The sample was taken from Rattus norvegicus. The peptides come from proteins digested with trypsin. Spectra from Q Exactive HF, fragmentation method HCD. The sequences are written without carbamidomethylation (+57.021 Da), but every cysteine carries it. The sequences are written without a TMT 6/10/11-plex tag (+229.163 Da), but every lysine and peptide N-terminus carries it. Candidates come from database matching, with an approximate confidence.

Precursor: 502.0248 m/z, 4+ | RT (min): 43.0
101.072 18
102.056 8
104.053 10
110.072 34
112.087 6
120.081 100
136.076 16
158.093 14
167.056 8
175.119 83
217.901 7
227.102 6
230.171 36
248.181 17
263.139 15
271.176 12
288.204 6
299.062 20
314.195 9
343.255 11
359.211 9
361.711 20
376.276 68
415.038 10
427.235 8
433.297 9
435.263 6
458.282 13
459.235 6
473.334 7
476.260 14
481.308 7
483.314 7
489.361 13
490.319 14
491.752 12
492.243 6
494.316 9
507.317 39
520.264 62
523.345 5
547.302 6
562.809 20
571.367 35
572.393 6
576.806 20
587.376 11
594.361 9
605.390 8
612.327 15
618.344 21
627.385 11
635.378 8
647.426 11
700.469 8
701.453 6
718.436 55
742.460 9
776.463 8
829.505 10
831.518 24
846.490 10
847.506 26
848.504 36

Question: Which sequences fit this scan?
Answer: LNHQMEGLAFQMK (confident, 99%)

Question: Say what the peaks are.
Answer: 376.276 y1, 507.317 y2, 635.378 y3, 343.255 b1, 594.361 b3, 361.711 b4++, 427.235 b5++, 491.752 b6++, 520.264 b7++, 576.806 b8++, 612.327 b9++, 618.344 y3-NH3, 101.072 Imm-Q, 102.056 Imm-E, 104.053 Imm-M, 110.072 Imm-H, 120.081 Imm-F, 230.171 cleaved tag

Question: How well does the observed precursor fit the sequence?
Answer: Theoretical m/z 502.0245; mass error +0.5 ppm.

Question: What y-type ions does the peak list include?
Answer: y1, y2 and y3.